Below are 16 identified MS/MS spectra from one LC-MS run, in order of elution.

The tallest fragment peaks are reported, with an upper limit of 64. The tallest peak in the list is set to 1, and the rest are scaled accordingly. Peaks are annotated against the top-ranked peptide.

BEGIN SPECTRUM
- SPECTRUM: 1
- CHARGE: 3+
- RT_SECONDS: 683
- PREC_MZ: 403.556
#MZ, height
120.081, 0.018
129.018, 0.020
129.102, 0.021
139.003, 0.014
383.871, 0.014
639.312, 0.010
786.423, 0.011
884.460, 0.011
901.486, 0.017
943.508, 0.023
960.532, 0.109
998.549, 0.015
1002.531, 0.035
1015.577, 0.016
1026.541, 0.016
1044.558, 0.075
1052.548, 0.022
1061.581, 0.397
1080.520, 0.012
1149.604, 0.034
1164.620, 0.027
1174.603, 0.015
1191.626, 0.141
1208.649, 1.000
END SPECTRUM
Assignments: 639.31 y5, 1052.55 y8, 786.42 b6, 1026.54 b8-NH3, 1208.65 prec, 120.08 imm(F)
Sequence: RKRESERTF
ID confidence: fairly high, 90%
Modified residues: none
Monoisotopic mass: 1207.6422 Da
Species: Homo sapiens

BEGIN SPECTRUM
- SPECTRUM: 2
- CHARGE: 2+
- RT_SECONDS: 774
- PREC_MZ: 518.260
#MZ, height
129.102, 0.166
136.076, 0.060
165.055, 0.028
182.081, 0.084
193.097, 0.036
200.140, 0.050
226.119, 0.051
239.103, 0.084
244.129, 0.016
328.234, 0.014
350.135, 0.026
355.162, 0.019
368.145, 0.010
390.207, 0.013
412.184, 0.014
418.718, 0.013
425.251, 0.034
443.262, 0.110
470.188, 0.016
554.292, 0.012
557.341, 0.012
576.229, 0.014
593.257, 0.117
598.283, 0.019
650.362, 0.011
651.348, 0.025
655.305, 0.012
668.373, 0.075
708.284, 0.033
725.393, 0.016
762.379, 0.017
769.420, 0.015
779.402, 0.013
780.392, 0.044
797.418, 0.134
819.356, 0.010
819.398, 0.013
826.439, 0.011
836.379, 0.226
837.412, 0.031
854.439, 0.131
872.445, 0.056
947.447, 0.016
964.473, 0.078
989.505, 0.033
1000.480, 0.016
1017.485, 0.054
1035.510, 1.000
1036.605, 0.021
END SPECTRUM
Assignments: 182.08 y1, 239.10 y2, 368.15 y3, 593.26 y5, 708.28 y6, 836.38 y7, 964.47 y8, 200.14 b2, 328.23 b3, 443.26 b4, 668.37 b6, 797.42 b7, 854.44 b8, 350.14 y3-H2O, 576.23 y5-NH3, 819.36 y7-NH3, 947.45 y8-NH3, 425.25 b4-H2O, 650.36 b6-H2O, 651.35 b6-NH3, 779.40 b7-H2O, 780.39 b7-NH3, 390.21 b7-H2O^2, 837.41 b8-NH3, 418.72 b8-H2O^2, 769.42 a7, 826.44 a8, 1035.51 prec, 226.12 internal PQ, 244.13 internal KD, 355.16 internal PQE, 412.18 internal PQEG, 470.19 internal DPQE, 136.08 imm(Y)
Sequence: AKKDPQEGY
ID confidence: high, 99%
Modified residues: none
Monoisotopic mass: 1034.5033 Da
Species: Homo sapiens

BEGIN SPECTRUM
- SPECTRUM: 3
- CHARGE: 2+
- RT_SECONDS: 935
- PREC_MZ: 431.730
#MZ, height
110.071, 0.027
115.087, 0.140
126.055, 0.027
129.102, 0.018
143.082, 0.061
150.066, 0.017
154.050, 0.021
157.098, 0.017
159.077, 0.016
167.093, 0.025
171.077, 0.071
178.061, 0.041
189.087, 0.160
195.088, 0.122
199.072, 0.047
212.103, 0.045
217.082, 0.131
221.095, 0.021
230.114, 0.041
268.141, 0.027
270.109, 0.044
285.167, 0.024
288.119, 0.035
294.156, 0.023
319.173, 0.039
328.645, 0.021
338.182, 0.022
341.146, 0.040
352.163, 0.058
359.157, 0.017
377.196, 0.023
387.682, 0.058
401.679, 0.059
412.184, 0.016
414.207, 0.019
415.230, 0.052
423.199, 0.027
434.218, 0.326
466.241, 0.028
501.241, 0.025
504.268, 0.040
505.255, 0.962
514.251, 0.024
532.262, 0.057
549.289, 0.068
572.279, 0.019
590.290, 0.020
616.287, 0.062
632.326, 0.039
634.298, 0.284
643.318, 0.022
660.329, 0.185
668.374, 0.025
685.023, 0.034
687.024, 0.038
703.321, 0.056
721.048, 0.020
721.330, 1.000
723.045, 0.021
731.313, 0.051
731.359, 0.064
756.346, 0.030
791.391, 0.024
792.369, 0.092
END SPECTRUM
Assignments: 668.37 y6, 195.09 b2, 294.16 b3, 532.26 b5, 660.33 b6, 731.36 b7, 377.20 b4-H2O, 514.25 b5-H2O, 167.09 a2, 504.27 a5, 632.33 a6, 110.07 imm(H)
Sequence: GHVTHQAL
ID confidence: fairly high, 90%
Modified residues: none
Monoisotopic mass: 861.4457 Da
Species: Homo sapiens
Another precursor seems to contribute: AASEAGRAM/2 at m/z 432.21, with 143.08 b2, 221.10 y2, 230.11 b3, 359.16 b4, 434.22 y4, 505.26 y5, 634.30 y6, 643.32 b7, 721.33 y7, 792.37 y8

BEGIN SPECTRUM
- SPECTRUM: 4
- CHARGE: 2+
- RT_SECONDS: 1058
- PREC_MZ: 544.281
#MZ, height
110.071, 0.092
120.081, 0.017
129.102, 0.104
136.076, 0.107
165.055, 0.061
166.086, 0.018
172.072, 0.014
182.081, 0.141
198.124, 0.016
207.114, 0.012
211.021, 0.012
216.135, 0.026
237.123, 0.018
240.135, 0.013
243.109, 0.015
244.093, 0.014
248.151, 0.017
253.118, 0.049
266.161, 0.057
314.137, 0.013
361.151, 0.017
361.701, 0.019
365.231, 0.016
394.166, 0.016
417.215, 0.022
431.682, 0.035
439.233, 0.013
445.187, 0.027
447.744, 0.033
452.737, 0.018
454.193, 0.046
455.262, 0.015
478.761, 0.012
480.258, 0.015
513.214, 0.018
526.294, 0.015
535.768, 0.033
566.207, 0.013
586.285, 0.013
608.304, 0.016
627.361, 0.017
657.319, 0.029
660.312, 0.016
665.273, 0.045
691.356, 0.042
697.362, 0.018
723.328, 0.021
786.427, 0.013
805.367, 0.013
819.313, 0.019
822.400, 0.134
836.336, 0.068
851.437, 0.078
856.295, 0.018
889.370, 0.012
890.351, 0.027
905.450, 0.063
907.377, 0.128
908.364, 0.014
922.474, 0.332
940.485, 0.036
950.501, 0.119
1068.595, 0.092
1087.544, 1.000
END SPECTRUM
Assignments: 166.09 y1, 237.12 y2, 608.30 y5, 723.33 y6, 822.40 y7, 950.50 y8, 266.16 b2, 365.23 b3, 480.26 b4, 361.70 b6^2, 851.44 b7, 922.47 b8, 805.37 y7-NH3, 248.15 b2-H2O, 417.22 b7-H2O^2, 905.45 b8-NH3, 452.74 b8-H2O^2, 535.77 prec-NH3^2, 110.07 imm(H), 120.08 imm(F)
Sequence: HKVDKNEAF
ID confidence: high, 99%
Modified residues: none
Monoisotopic mass: 1086.5458 Da
Species: Homo sapiens

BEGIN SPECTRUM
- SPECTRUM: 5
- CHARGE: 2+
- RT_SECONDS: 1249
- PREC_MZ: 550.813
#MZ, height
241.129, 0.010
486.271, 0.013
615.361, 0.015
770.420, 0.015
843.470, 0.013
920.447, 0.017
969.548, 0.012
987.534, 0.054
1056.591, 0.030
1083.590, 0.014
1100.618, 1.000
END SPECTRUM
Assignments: 615.36 y5, 843.47 y7, 486.27 b4, 770.42 b6, 241.13 b2-NH3, 1100.62 prec
Sequence: TRVEQRQAL
ID confidence: fairly high, 90%
Modified residues: none
Monoisotopic mass: 1099.6098 Da
Species: Homo sapiens

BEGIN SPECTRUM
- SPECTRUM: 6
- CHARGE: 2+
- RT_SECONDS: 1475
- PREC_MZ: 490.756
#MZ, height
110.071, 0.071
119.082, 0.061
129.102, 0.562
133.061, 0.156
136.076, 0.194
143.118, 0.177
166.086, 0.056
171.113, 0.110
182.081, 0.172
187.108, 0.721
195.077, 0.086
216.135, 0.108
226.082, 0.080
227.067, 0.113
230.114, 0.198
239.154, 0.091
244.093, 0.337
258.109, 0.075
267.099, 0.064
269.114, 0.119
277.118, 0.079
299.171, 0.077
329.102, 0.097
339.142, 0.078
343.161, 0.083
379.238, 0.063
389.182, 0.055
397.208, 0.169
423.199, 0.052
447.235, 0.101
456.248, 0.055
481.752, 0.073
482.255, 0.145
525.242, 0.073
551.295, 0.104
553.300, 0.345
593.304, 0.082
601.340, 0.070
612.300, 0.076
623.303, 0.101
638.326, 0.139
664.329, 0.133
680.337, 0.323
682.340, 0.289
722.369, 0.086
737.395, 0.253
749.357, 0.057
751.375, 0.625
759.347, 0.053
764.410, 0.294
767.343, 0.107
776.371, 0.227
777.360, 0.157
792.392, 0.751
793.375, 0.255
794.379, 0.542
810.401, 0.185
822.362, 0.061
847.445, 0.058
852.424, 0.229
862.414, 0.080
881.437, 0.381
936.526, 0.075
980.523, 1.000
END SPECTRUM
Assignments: 182.08 y1, 269.11 y2, 397.21 y3, 553.30 y5, 682.34 y6, 810.40 y7, 881.44 y8, 171.11 b2, 299.17 b3, 664.33 y6-H2O, 792.39 y7-H2O, 793.38 y7-NH3, 143.12 a2, 481.75 prec-H2O^2, 136.08 imm(Y)
Sequence: VAQEGVKSY
ID confidence: high, 99%
Modified residues: none
Monoisotopic mass: 979.4975 Da
Species: Homo sapiens
Another precursor seems to contribute: DQVIHSNPA/2 at m/z 490.74, with 187.11 y2, 244.09 b2, 343.16 b3, 456.25 b4, 525.24 y5, 593.30 b5, 638.33 y6, 680.34 b6, 737.40 y7, 794.38 b7

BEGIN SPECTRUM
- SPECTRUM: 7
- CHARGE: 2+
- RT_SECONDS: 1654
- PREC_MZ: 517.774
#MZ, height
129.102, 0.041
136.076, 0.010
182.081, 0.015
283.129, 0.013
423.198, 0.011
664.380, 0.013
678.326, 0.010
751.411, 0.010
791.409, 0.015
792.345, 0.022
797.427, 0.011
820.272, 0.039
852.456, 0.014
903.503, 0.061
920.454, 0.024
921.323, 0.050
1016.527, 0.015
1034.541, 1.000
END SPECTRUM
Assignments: 678.33 y6, 791.41 y7, 797.43 b7-NH3, 1034.54 prec
Sequence: SRLTAREAM
ID confidence: fairly high, 90%
Modified residues: none
Monoisotopic mass: 1033.5339 Da

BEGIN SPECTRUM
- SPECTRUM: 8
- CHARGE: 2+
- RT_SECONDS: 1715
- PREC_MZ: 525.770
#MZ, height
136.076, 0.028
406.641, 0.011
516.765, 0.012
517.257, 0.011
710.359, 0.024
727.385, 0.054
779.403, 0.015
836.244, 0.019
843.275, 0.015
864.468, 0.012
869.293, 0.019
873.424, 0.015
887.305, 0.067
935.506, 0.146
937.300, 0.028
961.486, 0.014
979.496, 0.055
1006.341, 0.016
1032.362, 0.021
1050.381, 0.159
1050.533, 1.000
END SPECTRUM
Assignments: 779.40 y7, 935.51 y8, 727.39 b6, 961.49 b8, 710.36 b6-NH3, 873.42 b7-NH3, 516.77 prec-H2O^2, 517.26 prec-NH3^2, 1050.53 prec, 136.08 imm(Y)
Sequence: DRLARDYAA
ID confidence: high, 99%
Modified residues: none
Monoisotopic mass: 1049.5254 Da
Species: Homo sapiens

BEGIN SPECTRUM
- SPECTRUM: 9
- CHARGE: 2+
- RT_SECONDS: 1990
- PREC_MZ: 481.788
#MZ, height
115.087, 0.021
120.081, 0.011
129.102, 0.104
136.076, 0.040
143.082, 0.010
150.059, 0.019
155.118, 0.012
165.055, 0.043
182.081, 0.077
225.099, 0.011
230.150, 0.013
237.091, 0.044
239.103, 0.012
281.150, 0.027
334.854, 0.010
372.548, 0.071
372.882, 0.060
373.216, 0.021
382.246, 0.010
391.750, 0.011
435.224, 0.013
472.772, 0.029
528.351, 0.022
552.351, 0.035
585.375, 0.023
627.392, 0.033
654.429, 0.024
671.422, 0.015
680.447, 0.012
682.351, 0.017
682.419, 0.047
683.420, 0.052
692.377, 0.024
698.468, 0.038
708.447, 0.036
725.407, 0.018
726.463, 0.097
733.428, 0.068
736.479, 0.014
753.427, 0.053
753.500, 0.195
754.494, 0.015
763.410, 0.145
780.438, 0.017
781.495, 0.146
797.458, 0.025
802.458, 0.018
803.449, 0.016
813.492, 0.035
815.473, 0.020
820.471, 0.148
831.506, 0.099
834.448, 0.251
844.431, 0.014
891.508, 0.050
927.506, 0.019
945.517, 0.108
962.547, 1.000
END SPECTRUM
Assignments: 182.08 y1, 281.15 y2, 435.22 y4, 733.43 y7, 230.15 b2, 528.35 b5, 585.38 b6, 682.42 b7, 781.50 b8, 382.25 b8-H2O^2, 654.43 a7, 753.50 a8, 136.08 imm(Y)
Sequence: TKKGIGPVY
ID confidence: fairly high, 90%
Modified residues: none
Monoisotopic mass: 961.5597 Da
Species: Homo sapiens
Another precursor seems to contribute: AASLRKVSM/2 at m/z 481.78, with 143.08 b2, 150.06 y1, 237.09 y2, 627.39 b6, 726.46 b7, 813.49 b8, 820.47 y7, 891.51 y8

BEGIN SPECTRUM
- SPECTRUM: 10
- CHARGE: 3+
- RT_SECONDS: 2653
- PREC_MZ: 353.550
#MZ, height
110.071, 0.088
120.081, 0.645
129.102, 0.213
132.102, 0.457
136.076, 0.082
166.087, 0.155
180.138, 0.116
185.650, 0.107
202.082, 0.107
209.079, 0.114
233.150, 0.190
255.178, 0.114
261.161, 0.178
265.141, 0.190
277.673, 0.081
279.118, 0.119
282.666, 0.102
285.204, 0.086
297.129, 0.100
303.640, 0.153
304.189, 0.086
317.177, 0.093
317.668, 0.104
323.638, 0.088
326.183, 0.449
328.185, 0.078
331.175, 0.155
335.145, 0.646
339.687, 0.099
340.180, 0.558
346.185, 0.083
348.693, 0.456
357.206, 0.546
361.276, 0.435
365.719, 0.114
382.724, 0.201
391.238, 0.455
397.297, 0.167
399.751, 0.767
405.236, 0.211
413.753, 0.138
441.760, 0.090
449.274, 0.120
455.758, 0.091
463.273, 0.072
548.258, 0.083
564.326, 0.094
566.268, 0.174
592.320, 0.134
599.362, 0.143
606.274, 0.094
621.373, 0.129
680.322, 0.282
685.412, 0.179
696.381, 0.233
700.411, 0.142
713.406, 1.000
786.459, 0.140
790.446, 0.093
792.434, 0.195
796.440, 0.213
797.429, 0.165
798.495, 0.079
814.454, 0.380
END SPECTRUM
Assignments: 132.10 y1, 233.15 y2, 285.20 b2, 599.36 b5, 713.41 b6, 357.21 b6^2, 413.75 b7^2, 696.38 b6-NH3, 348.69 b6-NH3^2, 405.24 b7-NH3^2, 455.76 b8-NH3^2, 685.41 a6
Sequence: RKISNNITL
ID confidence: high, 99%
Modified residues: none
Monoisotopic mass: 1057.6244 Da
Species: Homo sapiens

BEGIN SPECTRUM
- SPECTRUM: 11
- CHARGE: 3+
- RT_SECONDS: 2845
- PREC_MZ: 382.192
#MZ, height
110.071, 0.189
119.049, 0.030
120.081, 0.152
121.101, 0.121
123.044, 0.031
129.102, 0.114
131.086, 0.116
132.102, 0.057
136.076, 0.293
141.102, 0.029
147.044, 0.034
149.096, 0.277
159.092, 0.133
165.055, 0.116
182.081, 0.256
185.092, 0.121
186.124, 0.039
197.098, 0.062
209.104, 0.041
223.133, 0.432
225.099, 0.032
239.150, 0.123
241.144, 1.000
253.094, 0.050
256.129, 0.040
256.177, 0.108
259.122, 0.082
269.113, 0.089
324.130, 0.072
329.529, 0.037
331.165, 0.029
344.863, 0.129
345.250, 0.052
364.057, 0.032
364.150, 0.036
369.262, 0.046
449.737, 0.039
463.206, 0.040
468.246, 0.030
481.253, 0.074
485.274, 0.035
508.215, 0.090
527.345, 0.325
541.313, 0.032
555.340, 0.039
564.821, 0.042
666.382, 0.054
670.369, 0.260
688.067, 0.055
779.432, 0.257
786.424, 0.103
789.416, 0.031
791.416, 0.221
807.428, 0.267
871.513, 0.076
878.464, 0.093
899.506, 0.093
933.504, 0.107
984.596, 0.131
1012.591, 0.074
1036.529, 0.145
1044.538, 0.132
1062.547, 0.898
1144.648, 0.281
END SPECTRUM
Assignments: 256.18 b2, 369.26 b3, 555.34 b4, 670.37 b5, 807.43 b6, 878.46 b7, 239.15 b2-NH3, 120.08 b2-NH3^2, 789.42 b6-H2O, 481.25 b8-H2O^2, 527.35 a4, 779.43 a6, 110.07 imm(H), 159.09 imm(W)
Sequence: VRLWDHATM(ox)
ID confidence: high, 99%
Modified residues: oxidation on M9
Monoisotopic mass: 1143.5495 Da
Species: Homo sapiens

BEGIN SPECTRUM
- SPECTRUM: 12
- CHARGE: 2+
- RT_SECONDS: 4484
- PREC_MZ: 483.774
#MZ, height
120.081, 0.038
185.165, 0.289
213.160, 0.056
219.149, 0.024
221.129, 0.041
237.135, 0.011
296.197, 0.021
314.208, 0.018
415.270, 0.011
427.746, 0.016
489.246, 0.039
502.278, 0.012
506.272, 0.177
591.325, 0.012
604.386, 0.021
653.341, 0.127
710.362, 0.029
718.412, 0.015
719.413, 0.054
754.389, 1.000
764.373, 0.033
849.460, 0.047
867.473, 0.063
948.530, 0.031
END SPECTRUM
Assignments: 506.27 y4, 653.34 y5, 754.39 y6, 867.47 y7, 213.16 b2, 314.21 b3, 489.25 y4-NH3, 849.46 y7-H2O, 296.20 b3-H2O, 185.17 a2, 502.28 internal TFPR, 120.08 imm(F)
Sequence: VITFPRAY
ID confidence: high, 99%
Modified residues: none
Monoisotopic mass: 965.5335 Da

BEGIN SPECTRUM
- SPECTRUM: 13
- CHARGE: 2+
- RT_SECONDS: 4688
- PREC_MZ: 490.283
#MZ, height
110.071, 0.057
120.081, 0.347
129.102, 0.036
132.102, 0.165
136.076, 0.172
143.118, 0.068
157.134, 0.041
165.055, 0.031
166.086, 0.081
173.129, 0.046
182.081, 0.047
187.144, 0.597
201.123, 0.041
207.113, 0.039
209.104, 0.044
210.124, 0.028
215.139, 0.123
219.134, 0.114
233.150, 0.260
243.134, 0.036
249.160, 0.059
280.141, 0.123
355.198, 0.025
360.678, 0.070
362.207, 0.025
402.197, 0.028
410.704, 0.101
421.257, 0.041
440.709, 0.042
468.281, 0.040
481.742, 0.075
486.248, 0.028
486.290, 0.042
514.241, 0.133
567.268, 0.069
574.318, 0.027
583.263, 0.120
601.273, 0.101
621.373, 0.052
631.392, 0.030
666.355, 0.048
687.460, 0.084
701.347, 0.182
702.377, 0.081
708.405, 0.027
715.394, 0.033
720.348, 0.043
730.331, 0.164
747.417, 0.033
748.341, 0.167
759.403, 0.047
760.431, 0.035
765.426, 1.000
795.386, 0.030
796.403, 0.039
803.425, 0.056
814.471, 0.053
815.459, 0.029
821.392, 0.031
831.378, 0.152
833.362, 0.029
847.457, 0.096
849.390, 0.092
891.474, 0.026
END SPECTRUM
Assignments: 421.26 y3, 621.37 y5, 708.41 y6, 765.43 y7, 215.14 b2, 747.42 y7-H2O, 187.14 a2, 120.08 imm(F)
Sequence: TLGSTVFRV
ID confidence: high, 99%
Modified residues: none
Monoisotopic mass: 978.5498 Da
Species: Homo sapiens

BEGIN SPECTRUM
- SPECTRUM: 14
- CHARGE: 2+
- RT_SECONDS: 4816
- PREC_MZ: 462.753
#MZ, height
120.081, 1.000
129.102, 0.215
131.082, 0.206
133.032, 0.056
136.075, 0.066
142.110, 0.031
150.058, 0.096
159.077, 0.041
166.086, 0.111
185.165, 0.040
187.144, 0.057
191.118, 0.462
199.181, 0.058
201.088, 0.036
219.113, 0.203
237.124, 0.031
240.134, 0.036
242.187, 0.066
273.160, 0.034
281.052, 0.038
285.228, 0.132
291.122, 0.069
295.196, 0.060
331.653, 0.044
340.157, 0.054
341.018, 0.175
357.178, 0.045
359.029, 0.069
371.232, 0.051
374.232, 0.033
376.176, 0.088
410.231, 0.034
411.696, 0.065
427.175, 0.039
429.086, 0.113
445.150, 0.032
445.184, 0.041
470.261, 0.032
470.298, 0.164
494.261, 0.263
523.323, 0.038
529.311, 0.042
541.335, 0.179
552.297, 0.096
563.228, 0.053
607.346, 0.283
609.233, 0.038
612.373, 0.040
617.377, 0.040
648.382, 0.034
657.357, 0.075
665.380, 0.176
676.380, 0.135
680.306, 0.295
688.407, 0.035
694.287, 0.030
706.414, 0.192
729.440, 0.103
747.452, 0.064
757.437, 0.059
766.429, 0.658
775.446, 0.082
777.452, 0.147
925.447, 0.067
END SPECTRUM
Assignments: 150.06 y1, 552.30 y4, 665.38 y5, 766.43 y6, 159.08 b2, 529.31 b5, 676.38 b6, 775.45 b7, 410.23 y7-H2O^2, 757.44 b7-H2O, 131.08 a2, 648.38 a6, 747.45 a7, 120.08 imm(F)
Sequence: SATIRFVM
ID confidence: high, 99%
Modified residues: none
Monoisotopic mass: 923.4899 Da
Species: Homo sapiens
Another precursor seems to contribute: FAVIKEAF/2 at m/z 462.76, with 166.09 y1, 219.11 b2, 237.12 y2, 494.26 y4, 607.35 y5, 688.41 b6, 706.41 y6, 777.45 y7

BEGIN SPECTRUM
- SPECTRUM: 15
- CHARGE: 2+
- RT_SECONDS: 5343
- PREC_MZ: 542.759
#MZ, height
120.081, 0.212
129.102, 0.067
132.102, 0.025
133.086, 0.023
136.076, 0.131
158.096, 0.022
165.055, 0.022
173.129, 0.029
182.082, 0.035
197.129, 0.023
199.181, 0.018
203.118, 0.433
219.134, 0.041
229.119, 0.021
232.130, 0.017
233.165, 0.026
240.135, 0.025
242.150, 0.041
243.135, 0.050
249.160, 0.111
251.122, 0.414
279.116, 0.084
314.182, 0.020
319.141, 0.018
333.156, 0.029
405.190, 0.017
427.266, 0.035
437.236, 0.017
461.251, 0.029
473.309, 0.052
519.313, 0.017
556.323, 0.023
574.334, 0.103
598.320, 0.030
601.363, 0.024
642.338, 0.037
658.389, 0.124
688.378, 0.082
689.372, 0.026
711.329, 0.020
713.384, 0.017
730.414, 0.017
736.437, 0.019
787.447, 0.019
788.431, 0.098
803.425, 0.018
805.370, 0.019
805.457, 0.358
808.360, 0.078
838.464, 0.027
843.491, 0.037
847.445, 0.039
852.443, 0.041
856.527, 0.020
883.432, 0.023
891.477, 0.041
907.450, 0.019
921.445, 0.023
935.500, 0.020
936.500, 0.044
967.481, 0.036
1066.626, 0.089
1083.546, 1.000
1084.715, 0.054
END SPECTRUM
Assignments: 182.08 y1, 319.14 y2, 808.36 y6, 921.45 y7, 249.16 a2, 120.08 imm(F), 136.08 imm(Y)
Sequence: YLDFINHY
ID confidence: fairly high, 90%
Modified residues: none
Monoisotopic mass: 1083.5025 Da
Species: Homo sapiens
Another precursor seems to contribute: FMFGQKLNV/2 at m/z 542.29, with 232.13 y2, 279.12 b2, 473.31 y4, 601.36 y5, 658.39 y6, 805.46 y7, 852.44 b7, 936.50 y8

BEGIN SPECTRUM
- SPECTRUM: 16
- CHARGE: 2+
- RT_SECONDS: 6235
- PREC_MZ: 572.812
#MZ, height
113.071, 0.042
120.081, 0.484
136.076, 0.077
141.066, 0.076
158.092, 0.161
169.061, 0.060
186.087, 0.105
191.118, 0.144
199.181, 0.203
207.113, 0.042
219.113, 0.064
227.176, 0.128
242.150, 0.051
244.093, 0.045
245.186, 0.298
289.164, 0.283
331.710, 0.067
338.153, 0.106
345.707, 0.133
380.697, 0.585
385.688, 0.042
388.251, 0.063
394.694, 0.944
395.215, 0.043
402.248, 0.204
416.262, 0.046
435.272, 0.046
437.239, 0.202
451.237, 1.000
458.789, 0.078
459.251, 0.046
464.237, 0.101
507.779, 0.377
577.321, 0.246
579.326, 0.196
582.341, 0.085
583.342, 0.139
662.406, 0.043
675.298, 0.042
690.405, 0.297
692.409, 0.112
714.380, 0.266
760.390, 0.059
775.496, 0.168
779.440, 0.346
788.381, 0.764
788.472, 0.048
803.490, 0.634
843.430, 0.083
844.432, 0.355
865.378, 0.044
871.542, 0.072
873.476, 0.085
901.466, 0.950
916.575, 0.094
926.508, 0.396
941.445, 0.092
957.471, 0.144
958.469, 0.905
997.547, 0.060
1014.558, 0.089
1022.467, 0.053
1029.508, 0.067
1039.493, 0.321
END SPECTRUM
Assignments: 416.26 y3, 579.33 y4, 692.41 y5, 779.44 y6, 926.51 y7, 997.55 y8, 219.11 b2, 242.15 y2-H2O, 191.12 a2, 120.08 imm(F), 136.08 imm(Y)
Sequence: FAFSLYRQL
ID confidence: fairly high, 90%
Modified residues: none
Monoisotopic mass: 1143.6077 Da
Species: Homo sapiens

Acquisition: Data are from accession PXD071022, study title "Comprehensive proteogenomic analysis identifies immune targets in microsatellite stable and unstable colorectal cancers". Sample species: Homo sapiens. Sample conditions: material: primary tumor tissue (colon); clinical group: colorectal adenocarcinoma; extract: HLA class I peptides (W6/32 immunoprecipitation). The peptides were analyzed without enzymatic digestion. Run on Orbitrap Ascend.